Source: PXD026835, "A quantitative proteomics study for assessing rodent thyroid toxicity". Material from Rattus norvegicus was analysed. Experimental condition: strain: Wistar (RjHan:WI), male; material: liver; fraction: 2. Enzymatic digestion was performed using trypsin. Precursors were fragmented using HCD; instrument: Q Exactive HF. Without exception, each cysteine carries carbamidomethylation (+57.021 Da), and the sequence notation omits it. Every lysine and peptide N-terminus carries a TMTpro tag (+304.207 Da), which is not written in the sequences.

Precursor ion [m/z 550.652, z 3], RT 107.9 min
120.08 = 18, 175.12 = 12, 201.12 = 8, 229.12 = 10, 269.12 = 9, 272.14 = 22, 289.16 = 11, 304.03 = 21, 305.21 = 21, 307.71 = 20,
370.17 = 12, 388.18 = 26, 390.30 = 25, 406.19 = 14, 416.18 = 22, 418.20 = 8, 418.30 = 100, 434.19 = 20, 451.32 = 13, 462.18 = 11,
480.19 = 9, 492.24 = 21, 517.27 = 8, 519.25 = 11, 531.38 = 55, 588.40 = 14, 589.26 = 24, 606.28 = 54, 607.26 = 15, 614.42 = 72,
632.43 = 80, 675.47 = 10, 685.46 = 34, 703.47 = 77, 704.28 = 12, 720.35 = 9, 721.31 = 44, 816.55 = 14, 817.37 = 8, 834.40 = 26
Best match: LLTAILDSTERN
Probability: 99%
Formula: C65[13C]7H125N17[15N]2O24; Calculated monoisotopic mass: 1648.9320 Da; Matched intensity: 73%; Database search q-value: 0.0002; Order taken from the database: R11-N12
Matched peaks:
120.08 = 18 n/a, 175.12 = 12 n/a, 201.12 = 8 LD-CO internal, 229.12 = 10 LD internal, 269.12 = 9 n/a, 272.14 = 22 y2-NH3, 289.16 = 11 y2, 304.03 = 21 n/a, 305.21 = 21 cleaved tag, 307.71 = 20 n/a,
370.17 = 12 n/a, 388.18 = 26 n/a, 390.30 = 25 a1, 406.19 = 14 n/a, 416.18 = 22 n/a, 418.20 = 8 y3, 418.30 = 100 b1, 434.19 = 20 n/a, 451.32 = 13 n/a, 462.18 = 11 n/a,
480.19 = 9 n/a, 492.24 = 21 n/a, 517.27 = 8 n/a, 519.25 = 11 y4, 531.38 = 55 b2, 588.40 = 14 n/a, 589.26 = 24 y5-NH3, 606.28 = 54 y5, 607.26 = 15 n/a, 614.42 = 72 b3-H2O,
632.43 = 80 b3, 675.47 = 10 a4, 685.46 = 34 b4-H2O, 703.47 = 77 b4, 704.28 = 12 y6-NH3, 720.35 = 9 n/a, 721.31 = 44 y6, 816.55 = 14 b5, 817.37 = 8 y7-NH3, 834.40 = 26 y7